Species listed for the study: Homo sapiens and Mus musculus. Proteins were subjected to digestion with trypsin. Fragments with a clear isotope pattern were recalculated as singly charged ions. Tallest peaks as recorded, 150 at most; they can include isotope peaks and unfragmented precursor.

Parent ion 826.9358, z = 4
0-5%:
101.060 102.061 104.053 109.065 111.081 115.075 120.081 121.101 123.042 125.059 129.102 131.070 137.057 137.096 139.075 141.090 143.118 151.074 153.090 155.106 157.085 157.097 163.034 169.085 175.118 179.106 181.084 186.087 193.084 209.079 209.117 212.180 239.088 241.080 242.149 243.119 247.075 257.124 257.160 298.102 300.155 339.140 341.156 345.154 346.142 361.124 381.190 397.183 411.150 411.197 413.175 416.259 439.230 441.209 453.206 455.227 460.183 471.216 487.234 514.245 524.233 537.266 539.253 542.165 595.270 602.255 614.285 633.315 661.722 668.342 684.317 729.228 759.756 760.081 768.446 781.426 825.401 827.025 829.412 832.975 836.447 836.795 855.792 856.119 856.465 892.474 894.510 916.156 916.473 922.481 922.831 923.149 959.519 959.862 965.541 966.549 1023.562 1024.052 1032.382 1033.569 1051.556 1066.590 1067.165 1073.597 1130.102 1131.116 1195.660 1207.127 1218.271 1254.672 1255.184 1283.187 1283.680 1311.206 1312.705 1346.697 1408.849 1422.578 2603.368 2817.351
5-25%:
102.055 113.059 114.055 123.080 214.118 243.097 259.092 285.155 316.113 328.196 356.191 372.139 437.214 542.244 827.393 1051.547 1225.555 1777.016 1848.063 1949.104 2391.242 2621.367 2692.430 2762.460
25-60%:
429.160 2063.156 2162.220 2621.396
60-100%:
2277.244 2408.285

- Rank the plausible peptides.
  [+42.0106]-AEEGIAAGGVMDVNTALQEVLKTALIHDGLAR (99%)

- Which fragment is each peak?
  102.055: immonium E
104.053: immonium M
114.055: b1
129.102: internal GV-CO
157.097: internal GV
175.118: y1
186.087: internal AGG
214.118: internal VN
241.080: internal EE-H2O
242.149: internal LQ
243.097: b2
247.075: internal MD
257.124: internal AAGG
259.092: internal EE
285.155: internal AGGV
298.102: internal EEG-H2O
300.155: internal EGI
316.113: internal EEG
346.142: internal VMD
372.139: b3
411.150: b4-H2O
416.259: y4
429.160: b4
460.183: internal MDVN
514.245: a5
524.233: b5-H2O
542.244: b5
595.270: b6-H2O
668.342: y6
684.317: b7
759.756: y21+++
768.446: y14++
781.426: y7
894.510: y8
959.519: y28+++
959.862: y28+++ 13C
965.541: y9
966.549: y18-NH3++
1023.562: y19-NH3++
1066.590: y10
1311.206: y25++
1777.016: y16
1848.063: y17
1949.104: y18
2063.156: y19
2162.220: y20
2277.244: y21
2391.242: y22-NH3
2408.285: y22
2603.368: y25-H2O
2621.396: y25
2692.430: y26